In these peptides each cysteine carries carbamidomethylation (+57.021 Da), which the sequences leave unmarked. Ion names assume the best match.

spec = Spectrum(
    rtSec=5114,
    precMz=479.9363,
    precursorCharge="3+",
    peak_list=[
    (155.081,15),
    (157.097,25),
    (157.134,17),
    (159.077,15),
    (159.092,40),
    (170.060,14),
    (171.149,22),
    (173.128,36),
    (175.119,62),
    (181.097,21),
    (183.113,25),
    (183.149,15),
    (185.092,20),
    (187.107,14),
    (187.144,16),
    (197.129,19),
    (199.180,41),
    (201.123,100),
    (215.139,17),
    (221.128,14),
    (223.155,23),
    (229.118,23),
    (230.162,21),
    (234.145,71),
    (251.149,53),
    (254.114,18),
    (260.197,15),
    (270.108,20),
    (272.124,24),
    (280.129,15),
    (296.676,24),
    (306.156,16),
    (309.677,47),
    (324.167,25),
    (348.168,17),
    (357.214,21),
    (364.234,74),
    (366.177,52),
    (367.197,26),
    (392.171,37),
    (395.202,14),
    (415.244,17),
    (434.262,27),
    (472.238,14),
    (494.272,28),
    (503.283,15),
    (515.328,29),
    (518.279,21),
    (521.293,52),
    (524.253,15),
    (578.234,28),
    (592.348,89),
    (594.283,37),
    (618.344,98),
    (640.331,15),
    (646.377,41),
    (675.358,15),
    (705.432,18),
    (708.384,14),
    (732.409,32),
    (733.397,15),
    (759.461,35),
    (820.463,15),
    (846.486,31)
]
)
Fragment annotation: 234.145 y2, 434.262 y4, 521.293 y5, 618.344 y6, 309.677 y6 2+, 367.197 y7 2+, 364.234 b3, 592.348 b5, 296.676 b5 2+, 705.432 b6, 820.463 b7, 503.283 y5-H2O, 472.238 y9-H2O 2+, 230.162 b4-H2O 2+, 199.180 a2, 254.114 int(PSS-H2O), 272.124 int(PSS), 366.177 int(HID)
Call: IIHIDIDPSSISK, firm
Formula: C64H108N16O21 | Theoretical neutral mass: 1436.7875 Da | Cleavages seen: 7 of 12 | Taxon: Cupriavidus metallidurans | Neutral mass: 1436.787 Da | Order not shown by the fragments: I1-H3, I4-D5, S10-I11, S12-K13

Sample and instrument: Sample source (organism): Cupriavidus metallidurans CH34. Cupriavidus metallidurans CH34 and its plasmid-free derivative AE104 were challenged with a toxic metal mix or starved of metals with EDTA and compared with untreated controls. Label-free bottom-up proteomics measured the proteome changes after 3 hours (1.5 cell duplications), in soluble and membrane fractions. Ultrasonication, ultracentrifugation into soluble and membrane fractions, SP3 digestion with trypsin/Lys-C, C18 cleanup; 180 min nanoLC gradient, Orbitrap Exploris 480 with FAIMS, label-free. Conditions of this sample: medium: Tris-buffered mineral salt medium with sodium gluconate. Proteolysis was carried out with trypsin. Spectra from Orbitrap Exploris 480, fragmentation method HCD.